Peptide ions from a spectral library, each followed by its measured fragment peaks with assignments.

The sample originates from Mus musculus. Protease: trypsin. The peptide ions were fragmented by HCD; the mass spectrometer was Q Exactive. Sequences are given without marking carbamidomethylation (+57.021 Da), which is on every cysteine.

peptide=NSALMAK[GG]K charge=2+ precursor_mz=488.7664
70.029	4	?
70.066	41	?
72.081	18	?
77.152	4	?
84.045	7	?
84.081	100	immonium K-17
86.097	61	immonium L/I
87.056	40	a1
88.040	18	?
101.071	6	?
110.071	17	?
115.050	28	?
120.081	8	?
129.066	9	?
129.102	33	y1-18
130.086	9	y1-17
136.075	15	?
141.102	8	?
146.060	7	?
147.113	23	y1
148.039	7	?
157.061	22	?
157.133	6	?
159.077	8	int SA
174.055	23	?
174.087	40	a2
175.118	26	?
184.072	7	b2-18
202.082	89	b2
215.139	18	?
255.108	21	b3-18
256.092	5	b3-17
271.139	6	?
273.119	64	b3
314.182	6	int AK[GG]
335.702	15	?
367.702	14	?
372.157	26	?
386.204	7	b4
389.251	22	y2
417.257	23	?
422.741	10	y7-18^2
438.186	6	?
443.193	7	?
445.223	9	int MAK[GG]
447.761	19	?
460.287	45	y3
479.752	9	?
516.321	17	?
587.364	46	?
591.325	75	y4
670.399	9	?
704.410	66	y5
731.056	8	?
734.394	14	?
775.449	36	y6
862.475	9	y7
872.468	7	?
Chance of being right: 0.99

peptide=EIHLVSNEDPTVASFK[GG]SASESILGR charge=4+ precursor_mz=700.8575
199.108	14	int PT
199.180	9	?
201.123	9	int TV
202.083	5	int SN
207.114	5	?
215.139	9	a2
227.065	9	int ED-18
232.140	31	y2
245.076	6	int ED
251.150	8	int IH
280.165	9	?
296.122	7	?
345.223	45	y3
350.219	6	int HLV
362.182	21	b3-18
369.215	8	int PTVA
380.192	42	b3
420.220	6	?
453.222	7	b8-17^2
458.307	22	y4
465.286	8	?
475.265	10	b4-18
477.243	10	int SFK[GG]
493.275	40	b4
545.340	58	y5
548.280	11	int ASFK[GG]
574.332	24	b5-18
581.314	21	y10^2
588.646	19	y16^3
592.344	53	b5
609.298	12	b11-18^2
654.845	23	y11^2
657.370	7	?
661.366	9	b6-18
674.381	27	y6
679.370	10	b6
698.361	9	y12^2
724.876	9	y13-18^2
731.330	8	?
733.881	32	y13^2
761.413	71	y7
775.409	18	b7-18
776.400	9	?
783.410	10	y14^2
783.920	18	?
793.417	23	b7
832.453	61	y8
833.942	7	y15^2
873.953	8	y16-17^2
882.466	35	y16^2
919.481	100	y9
921.484	8	?
922.458	20	b8
1019.484	24	b9-18
1020.470	12	?
1037.487	92	b9
1161.616	34	y10
1218.578	11	?
1395.716	11	y12
Chance of being right: 0.99